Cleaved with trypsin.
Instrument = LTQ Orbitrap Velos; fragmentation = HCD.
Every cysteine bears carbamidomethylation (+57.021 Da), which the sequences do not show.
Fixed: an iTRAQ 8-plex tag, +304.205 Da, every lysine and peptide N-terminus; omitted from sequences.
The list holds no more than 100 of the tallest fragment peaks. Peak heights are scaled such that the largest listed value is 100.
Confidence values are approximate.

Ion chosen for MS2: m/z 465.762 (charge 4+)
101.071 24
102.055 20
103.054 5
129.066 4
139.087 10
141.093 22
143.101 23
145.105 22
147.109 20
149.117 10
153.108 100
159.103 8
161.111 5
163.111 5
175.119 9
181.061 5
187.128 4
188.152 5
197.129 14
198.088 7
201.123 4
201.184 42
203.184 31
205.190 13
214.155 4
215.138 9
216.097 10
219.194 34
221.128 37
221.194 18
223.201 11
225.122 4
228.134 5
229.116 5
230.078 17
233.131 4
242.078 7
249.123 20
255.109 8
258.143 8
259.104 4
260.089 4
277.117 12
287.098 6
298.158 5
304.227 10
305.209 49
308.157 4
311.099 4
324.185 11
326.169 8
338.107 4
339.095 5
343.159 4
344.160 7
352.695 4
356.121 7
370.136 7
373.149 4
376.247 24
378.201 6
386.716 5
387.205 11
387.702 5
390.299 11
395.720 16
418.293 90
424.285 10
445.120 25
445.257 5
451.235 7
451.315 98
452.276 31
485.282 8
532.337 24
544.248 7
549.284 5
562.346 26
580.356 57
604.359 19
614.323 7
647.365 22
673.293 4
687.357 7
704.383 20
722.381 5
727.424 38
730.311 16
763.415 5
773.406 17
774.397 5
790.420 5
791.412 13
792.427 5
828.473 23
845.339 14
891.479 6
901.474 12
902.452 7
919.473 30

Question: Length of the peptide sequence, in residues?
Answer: Peptide length = 11 residues.

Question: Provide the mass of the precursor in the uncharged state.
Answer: With 1.00728 as the proton mass, (m/z − 1.00728) × 4 = 1859.019 Da.

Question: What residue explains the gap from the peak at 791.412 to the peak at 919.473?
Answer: The observed gap, 128.061, agrees with the residue mass of glutamine (Q), 128.059.

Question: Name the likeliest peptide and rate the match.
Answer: LNDGSQITFEK
Posterior probability: 99%

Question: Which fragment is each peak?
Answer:
m/z 451.32: y1
m/z 418.29: b1
m/z 580.36: y2
m/z 305.21: tag ion
m/z 727.42: y3
m/z 919.47: b6
m/z 562.35: y2-H2O
m/z 532.34: b2
m/z 101.07: Q immonium
m/z 828.47: y4
m/z 647.37: b3
m/z 102.06: E immonium
m/z 704.38: b4
m/z 773.41: b5-H2O
m/z 791.41: b5
m/z 390.30: a1
m/z 902.45: b6-NH3
m/z 242.08: internal DGS-H2O
m/z 687.36: b4-NH3
m/z 287.10: internal NDG
m/z 891.48: a6
m/z 774.40: b5-H2O 13C
m/z 763.42: a5
m/z 792.43: b5 13C
m/z 260.09: internal DGS

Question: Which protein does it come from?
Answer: Apoptosis-inducing factor 1, mitochondrial (Aifm1, Q9JM53, Rattus norvegicus), residues 244 to 254.